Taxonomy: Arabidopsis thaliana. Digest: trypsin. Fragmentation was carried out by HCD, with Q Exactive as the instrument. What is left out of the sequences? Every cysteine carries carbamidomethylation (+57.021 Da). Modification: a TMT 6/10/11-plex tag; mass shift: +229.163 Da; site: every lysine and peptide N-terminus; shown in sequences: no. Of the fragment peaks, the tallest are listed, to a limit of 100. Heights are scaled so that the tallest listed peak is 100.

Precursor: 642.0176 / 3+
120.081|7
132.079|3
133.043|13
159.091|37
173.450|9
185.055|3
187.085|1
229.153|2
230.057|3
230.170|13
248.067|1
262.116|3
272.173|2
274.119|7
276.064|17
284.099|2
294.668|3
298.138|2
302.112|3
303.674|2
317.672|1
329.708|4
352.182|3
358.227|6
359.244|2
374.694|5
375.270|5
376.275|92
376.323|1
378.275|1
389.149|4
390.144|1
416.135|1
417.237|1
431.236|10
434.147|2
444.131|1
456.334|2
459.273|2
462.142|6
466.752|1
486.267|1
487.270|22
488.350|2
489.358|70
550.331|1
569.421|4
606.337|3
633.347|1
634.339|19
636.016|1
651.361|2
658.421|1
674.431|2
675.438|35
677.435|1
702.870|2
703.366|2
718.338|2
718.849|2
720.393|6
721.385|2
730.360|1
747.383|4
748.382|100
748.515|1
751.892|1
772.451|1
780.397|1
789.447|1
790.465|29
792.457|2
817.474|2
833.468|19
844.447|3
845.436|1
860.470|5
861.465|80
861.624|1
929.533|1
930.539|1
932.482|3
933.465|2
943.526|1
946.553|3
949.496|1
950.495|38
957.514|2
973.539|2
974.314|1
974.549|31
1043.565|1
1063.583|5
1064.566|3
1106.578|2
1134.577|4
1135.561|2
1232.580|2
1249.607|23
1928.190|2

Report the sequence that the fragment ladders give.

For precursor m/z 642.0176 and charge 3+: neutral mass 1923.031 Da.

y-ion ladder, read starting at the C-terminus, from H2O plus a proton (19.018):
y1 376.275: +357.257 = K(+229.16)
y2 489.358: +113.083 = L/I
y3 675.438: +186.080 = W
y4 790.465: +115.027 = D
y5 950.495: +160.030 = C(+57.02)
y6 1063.583: +113.088 = L/I
From the last y ion up to MH+: 860.46 = a gap, not read here

b ions, from the N-terminus, starting at a proton (1.007):
b1 358.227: +357.220 = Q with the terminal +229.16
b2 487.270: +129.043 = E
b3 634.339: +147.069 = F
b4 748.382: +114.043 = N
b5 861.465: +113.083 = L/I
b6 974.549: +113.084 = L/I
b7 1134.577: +160.028 = C(+57.02)
b8 1249.607: +115.030 = D
What is left from the last b ion to MH+ less water: 656.42 = a gap, not read here

The peptide that matches is QEFNLLCDWIK, with a calculated mass of 1923.033 Da. The steps do not tell L from I, so the letters chosen there are not shown by the ladders.

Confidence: 99%
Peak annotations:
m/z 376.275: y1 +K
m/z 489.358: y2 +I
m/z 675.438: y3 +W
m/z 790.465: y4 +D
m/z 950.495: y5 +C
m/z 1063.583: y6 +L
m/z 358.227: b1 +Q
m/z 487.270: b2 +E
m/z 634.339: b3 +F
m/z 748.382: b4 +N
m/z 861.465: b5 +L
m/z 974.549: b6 +L
m/z 1134.577: b7 +C
m/z 1249.607: b8 +D
m/z 329.708: y3-NH3 2+
m/z 772.451: y4-H2O
m/z 932.482: y5-H2O
m/z 933.465: y5-NH3
m/z 957.514: b6-NH3
m/z 1232.580: b8-NH3
m/z 459.273: a2
m/z 833.468: a5
m/z 946.553: a6
m/z 1106.578: a7
m/z 636.016: precursor-H2O 3+
m/z 248.067: int CD-CO
m/z 262.116: int FN
m/z 274.119: int LC
m/z 276.064: int CD
m/z 302.112: int DW
m/z 389.149: int LCD
m/z 462.142: int CDW
m/z 120.081: immonium F
m/z 133.043: immonium C(cam)
m/z 159.091: immonium W
m/z 230.170: intact tag